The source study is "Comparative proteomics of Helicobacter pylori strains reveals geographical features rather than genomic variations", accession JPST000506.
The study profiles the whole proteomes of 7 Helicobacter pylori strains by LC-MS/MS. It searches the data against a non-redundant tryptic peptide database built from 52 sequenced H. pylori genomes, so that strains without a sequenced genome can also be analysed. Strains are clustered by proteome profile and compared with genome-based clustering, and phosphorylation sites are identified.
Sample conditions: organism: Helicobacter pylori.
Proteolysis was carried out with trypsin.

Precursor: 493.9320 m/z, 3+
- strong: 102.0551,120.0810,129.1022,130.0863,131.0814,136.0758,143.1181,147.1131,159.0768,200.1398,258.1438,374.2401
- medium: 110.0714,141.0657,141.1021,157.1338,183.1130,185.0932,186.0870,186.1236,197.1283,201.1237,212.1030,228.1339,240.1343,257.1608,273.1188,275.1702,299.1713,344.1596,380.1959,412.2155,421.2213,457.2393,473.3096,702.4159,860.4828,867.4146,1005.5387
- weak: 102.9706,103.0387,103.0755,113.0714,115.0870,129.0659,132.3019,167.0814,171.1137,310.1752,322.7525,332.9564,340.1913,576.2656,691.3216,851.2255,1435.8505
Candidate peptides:
1. ASANLYGTTQVVQK (99%)
Chemical formula: C64H106N18O22
Mass error: +0.9 ppm
Explained intensity: 69%
Cleavages seen: 9 of 13
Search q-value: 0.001
Measured neutral mass: 1478.774 Da
Fragment assignments:
mz,ion
147.11,y1
275.17,y2
374.24,y3
473.31,y4
702.42,y6
860.48,y8
159.08,b2
344.16,b4
457.24,b5
129.10,y1-H2O
130.09,y1-NH3
257.16,y2-H2O
258.14,y2-NH3
1005.54,y9-H2O
141.07,b2-H2O
212.10,b3-H2O
131.08,a2
186.09,internal-AN
200.14,internal-NL-CO
228.13,internal-NL
273.12,internal-SAN
299.17,internal-ANL
136.08,immonium Y